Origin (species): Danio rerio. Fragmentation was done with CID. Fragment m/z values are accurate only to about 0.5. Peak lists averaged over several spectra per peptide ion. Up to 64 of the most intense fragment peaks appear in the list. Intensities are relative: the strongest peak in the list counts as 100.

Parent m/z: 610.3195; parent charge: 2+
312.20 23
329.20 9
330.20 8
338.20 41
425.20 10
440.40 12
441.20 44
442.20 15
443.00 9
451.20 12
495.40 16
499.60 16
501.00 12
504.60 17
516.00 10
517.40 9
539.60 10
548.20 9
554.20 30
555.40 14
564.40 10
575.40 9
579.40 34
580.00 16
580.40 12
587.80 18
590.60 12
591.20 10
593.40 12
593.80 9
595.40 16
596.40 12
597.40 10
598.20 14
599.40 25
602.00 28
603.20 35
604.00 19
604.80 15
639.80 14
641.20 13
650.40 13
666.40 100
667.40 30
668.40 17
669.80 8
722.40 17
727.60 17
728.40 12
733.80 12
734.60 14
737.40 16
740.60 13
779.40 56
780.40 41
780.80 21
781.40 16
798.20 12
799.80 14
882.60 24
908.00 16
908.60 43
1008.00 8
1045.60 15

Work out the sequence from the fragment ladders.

Charge 2+ and m/z 610.3195 put the neutral mass of the precursor at 1218.624 Da.

y series, C-terminal residue first, counted from water plus a proton (19.018):
y2 338.20: +319.18 = tentatively R + Y, order unknown
y3 451.20: +113.00 = L/I
y4 579.40: +128.20 = K/Q
y5 666.40: +87.00 = S
y6 779.40: +113.00 = L/I
y7 908.60: +129.20 = E
The whole peptide (MH+) lies 311.03 above the last y ion, matching a stretch of undetermined residues

b-ion series, N-terminus onward, starting at 1.007 (a proton):
b? 312.20: +311.19 = a stretch of undetermined residues
b? 441.20: +129.00 = E
b? 1045.60: +604.40 = a stretch of undetermined residues
What is left from the last b ion to MH+ less water: 156.02 = R

Given the precursor mass, the b ion at 1045.60 and the y ion at 338.20 break bonds that are 163.16 apart: Y

Putting the steps together: (311.19 Da)ELS(K/Q)LYR. This is not a full sequence. L = Leu or Ile.

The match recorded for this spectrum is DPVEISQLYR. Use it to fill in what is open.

311.19 Da is DPV, whose residues add up to 311.148.
Peptide mass: 1218.624 Da (calculated).

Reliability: 99%
Assignments: 312.20 -> b3, 338.20 -> y2, 441.20 -> b4, 442.20 -> b4 iso1, 451.20 -> y3, 579.40 -> y4, 666.40 -> y5, 667.40 -> y5 iso1, 779.40 -> y6, 908.60 -> y7, 1045.60 -> b9